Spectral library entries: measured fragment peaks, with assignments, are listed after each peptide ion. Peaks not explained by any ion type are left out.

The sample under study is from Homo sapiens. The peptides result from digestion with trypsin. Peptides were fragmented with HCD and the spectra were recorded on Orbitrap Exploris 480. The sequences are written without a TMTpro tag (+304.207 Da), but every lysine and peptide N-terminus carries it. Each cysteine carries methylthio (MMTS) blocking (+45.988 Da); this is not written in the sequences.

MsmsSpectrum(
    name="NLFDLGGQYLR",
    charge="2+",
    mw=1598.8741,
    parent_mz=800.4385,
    masses=[112.087,120.081,136.076,158.093,175.119,186.088,243.109,271.177,288.203,305.215,356.193,391.263,406.170,419.258,532.343,636.348,676.342,679.411,693.369,794.437,806.452,904.456,907.525,921.481,964.551,1068.555,1181.635],
    heights=[66,165,187,82,340,50,67,57,106,136,67,44,40,248,152,43,70,66,63,341,999,52,73,85,47,74,124],
    ann=["immonium R-NH3","immonium F","immonium Y","y1-NH3","y1","GQ internal","GGQ internal","y2-NH3","y2","whole tag","LGGQ internal","a1","GGQY internal","b1","b2","y5","y6-NH3","b3","y6","b4","y7","y8-NH3","b5","y8","b6","y9","y10"]
)
ID confidence: secure

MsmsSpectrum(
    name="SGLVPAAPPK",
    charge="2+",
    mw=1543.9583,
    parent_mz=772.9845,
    masses=[141.103,169.098,305.215,392.247,449.268,451.321,534.357,548.373,562.352,633.425,645.425,661.422,716.463,829.513,900.547],
    heights=[103,92,389,93,279,525,320,278,730,97,999,572,137,118,152],
    ann=["PA-CO internal","PA internal","whole tag","b1","b2","y1","a3","y2","b3","a4","y3","b4","y4","b6","b7"]
)
ID confidence: secure

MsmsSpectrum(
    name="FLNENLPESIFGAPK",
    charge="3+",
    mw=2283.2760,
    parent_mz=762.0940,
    masses=[120.081,199.108,227.103,244.093,274.690,296.124,305.215,314.135,451.320,452.283,548.373,565.367,676.432,679.411,808.452,823.500,894.504,908.502,922.495,1007.588,1035.581],
    heights=[243,168,247,70,100,547,139,159,179,228,999,244,201,200,213,174,92,71,595,81,382],
    ann=["immonium F","PE-CO internal","PE internal","NE internal","y2^2+","PES-H2O internal","whole tag","PES internal","y1","b1","y2","b2","y4","b3","b4","y5","a5","y14-NH3^2+","b5","a6","b6"]
)
ID confidence: secure